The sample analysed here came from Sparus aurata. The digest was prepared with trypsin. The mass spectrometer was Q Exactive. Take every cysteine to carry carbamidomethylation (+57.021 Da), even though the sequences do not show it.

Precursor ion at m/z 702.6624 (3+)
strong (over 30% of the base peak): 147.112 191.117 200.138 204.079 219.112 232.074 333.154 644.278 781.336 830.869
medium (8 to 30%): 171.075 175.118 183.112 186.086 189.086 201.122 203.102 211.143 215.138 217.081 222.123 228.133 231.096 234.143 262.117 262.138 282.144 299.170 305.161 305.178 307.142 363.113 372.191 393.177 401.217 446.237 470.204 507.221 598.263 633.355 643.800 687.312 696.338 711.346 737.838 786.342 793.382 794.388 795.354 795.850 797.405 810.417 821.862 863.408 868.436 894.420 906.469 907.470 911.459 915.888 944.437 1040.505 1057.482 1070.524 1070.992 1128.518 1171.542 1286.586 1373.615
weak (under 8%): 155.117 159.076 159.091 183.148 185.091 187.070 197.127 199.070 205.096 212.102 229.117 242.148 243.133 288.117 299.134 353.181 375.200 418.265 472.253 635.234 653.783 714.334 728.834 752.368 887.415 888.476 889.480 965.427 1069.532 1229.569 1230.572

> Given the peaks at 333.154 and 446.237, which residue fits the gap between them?
Delta = 113.083; match: leucine or isoleucine (L/I) (residue mass 113.084).

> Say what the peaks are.
147.112	y1+
262.138	y2+
393.177	y3+
507.221	y4+
644.278	y5+
781.336	y6+
894.420	y7+
1057.482	y8+
1128.518	y9+
1229.569	y10+
1286.586	y11+
643.800	y11++
1373.615	y12+
687.312	y12++
737.838	y13++
795.354	y14++
830.869	y15++
887.415	y16++
944.437	y17++
219.112	b2+
333.154	b3+
446.237	b4+
728.834	y13-H2O++
786.342	y14-H2O++
821.862	y15-H2O++
191.117	a2+
305.161	a3+
159.076	internal GT
171.075	internal TS-H2O
187.070	internal AD
189.086	internal TS
199.070	internal DT-H2O
200.138	internal NL-CO
217.081	internal DT
228.133	internal NL
262.117	internal FN
288.117	internal ADT
299.170	internal NLA
375.200	internal FNL
795.850	y14++ isotope
1230.572	y10+ isotope

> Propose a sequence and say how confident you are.
AFNLADTSGTAYIHHNMDK
Estimated probability: 0.99
Could also be: none

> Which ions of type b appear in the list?
b2, b3 and b4.